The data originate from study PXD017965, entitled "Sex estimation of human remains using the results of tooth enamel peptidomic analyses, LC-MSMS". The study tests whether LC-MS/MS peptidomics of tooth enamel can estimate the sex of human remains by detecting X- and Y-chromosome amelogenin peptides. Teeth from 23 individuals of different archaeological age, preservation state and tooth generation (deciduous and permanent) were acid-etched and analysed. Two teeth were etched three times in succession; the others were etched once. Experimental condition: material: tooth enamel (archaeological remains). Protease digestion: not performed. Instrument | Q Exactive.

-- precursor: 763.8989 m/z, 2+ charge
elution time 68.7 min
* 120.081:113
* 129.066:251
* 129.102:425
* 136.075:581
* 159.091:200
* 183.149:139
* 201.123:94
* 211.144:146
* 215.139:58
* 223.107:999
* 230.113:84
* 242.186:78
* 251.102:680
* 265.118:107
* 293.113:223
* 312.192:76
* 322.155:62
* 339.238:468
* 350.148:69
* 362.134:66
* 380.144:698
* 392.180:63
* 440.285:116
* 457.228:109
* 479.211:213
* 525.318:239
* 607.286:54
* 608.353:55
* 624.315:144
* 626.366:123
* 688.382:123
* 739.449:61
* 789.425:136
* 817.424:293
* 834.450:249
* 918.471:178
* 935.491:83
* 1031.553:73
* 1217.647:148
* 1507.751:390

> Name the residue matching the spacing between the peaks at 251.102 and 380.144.
The gap is 129.042, which matches glutamate (E), residue mass 129.043.

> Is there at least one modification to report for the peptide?
Modifications to report: none.

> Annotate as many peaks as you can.
y4	624.315
y6	834.450
y7	935.491
b2	251.102
b3	380.144
b4	479.211
b10	1217.647
y1-H2O	129.066
y2-NH3	293.113
y4-NH3	607.286
y6-NH3	817.424
y7-NH3	918.471
y8-NH3	1031.553
b3-H2O	362.134
a2	223.107
PL-CO internal	183.149
PL internal	211.144
LT internal	215.139
LK internal	242.186
LTP internal	312.192
WY-CO internal	322.155
PLK internal	339.238
WY internal	350.148
YEV internal	392.180
TPLK internal	440.285
PLKW internal	525.318
PLKWY internal	688.382
immonium Y	136.075
immonium W	159.091

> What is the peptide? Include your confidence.
SYEVLTPLKWYQ (high, 99%)

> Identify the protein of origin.
Amelogenin, X isoform (AMELX, Q99217), residues 32 to 43.